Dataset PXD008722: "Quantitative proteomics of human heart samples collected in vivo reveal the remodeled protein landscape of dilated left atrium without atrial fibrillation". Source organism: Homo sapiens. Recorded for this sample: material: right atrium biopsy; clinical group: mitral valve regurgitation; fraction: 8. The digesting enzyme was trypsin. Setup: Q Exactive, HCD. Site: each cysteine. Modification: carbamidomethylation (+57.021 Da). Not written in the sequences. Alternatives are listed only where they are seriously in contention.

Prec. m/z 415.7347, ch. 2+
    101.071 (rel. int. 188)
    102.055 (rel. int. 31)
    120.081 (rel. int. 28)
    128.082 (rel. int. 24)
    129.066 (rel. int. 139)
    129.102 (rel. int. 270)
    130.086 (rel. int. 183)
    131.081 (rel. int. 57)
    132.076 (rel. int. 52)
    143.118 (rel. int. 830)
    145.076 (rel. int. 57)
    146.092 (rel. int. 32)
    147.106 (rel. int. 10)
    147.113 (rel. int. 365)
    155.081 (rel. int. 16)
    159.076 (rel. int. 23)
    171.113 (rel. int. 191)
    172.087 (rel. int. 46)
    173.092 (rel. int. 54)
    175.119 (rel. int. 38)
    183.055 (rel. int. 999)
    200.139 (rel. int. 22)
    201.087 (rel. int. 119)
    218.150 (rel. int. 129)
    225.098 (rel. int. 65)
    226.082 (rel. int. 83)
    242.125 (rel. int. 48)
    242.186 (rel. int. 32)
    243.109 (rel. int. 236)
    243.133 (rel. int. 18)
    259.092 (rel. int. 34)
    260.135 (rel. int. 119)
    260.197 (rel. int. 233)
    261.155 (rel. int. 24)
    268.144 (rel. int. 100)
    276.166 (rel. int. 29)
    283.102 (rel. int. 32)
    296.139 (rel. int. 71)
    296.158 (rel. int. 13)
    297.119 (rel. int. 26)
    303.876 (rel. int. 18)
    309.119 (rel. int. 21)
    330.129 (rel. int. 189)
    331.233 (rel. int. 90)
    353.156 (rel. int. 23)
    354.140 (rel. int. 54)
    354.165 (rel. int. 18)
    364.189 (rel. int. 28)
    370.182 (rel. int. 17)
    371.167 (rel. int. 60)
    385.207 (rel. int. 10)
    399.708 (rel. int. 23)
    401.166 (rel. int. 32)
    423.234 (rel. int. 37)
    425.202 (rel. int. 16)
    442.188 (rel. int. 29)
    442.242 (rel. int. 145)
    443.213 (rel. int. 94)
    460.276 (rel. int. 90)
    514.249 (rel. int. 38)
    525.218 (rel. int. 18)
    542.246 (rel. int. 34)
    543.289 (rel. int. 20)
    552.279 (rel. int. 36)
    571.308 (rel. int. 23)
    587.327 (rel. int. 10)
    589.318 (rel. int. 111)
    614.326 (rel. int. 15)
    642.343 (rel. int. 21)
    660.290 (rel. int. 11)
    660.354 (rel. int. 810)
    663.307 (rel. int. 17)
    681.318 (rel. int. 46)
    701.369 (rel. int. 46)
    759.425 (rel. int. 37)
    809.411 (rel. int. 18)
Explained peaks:
102.055  immonium E
129.102  y1-H2O
130.086  y1-NH3
143.118  a2
147.113  y1
171.113  b2
200.139  y2-H2O
218.150  y2
330.129  internal AEE
331.233  y3
443.213  internal AEEL
460.276  y4
571.308  y5-H2O
589.318  y5
642.343  y6-H2O
660.354  y6
759.425  y7
Possible identities:
1. AVAEELAK	confident
PTMs: none
Precursor mass error: +0.4 ppm
Matched intensity: 47%
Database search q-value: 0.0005
Species: Homo sapiens